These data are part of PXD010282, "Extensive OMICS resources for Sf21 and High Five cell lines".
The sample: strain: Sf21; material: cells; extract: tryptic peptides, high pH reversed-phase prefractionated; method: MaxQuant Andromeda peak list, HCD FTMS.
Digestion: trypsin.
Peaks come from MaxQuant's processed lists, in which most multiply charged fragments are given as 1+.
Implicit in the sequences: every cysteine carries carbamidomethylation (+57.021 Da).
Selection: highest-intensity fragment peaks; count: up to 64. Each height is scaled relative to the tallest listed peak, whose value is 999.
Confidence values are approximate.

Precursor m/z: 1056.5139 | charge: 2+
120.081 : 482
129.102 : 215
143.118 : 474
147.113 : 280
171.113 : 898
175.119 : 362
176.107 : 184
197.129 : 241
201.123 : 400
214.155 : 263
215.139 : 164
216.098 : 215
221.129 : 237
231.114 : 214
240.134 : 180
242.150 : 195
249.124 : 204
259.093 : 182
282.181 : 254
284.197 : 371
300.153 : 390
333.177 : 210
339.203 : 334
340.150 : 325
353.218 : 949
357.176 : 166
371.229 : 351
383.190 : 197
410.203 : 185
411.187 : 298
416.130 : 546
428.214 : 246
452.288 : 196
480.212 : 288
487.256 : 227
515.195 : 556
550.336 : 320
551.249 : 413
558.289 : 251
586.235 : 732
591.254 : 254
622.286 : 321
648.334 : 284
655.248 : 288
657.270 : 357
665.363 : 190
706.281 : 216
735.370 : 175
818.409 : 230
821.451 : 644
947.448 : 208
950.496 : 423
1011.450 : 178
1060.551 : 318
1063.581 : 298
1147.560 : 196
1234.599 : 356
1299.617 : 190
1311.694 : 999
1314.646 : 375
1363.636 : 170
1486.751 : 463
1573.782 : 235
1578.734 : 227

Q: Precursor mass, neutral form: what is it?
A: 2111.013 Da, which is the difference m/z − 1.00728 multiplied by 2.

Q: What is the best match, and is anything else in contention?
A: AVISVNTESSLEM(+15.99)LAAM(+15.99)ADK
Estimated confidence: 0.99

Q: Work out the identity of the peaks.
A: 147.113 y1 | 333.177 y3 | 480.212 y4 | 551.249 y5 | 622.286 y6 | 735.370 y7 | 1011.450 y9 | 171.113 b2 | 284.197 b3 | 371.229 b4 | 129.102 y1-18 | 487.256 y5-64 | 558.289 y6-64 | 818.409 y8-64 | 947.448 y9-64 | 1147.560 y11-64 | 1234.599 y12-64 | 1363.636 y13-64 | 1578.734 y15-64 | 353.218 b4-18 | 452.288 b5-18 | 143.118 a2

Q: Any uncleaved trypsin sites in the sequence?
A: Missed sites: 0.

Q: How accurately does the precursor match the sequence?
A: Error +0.3 ppm vs. calculated m/z 1056.5136.

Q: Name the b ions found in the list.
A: b2, b3 and b4.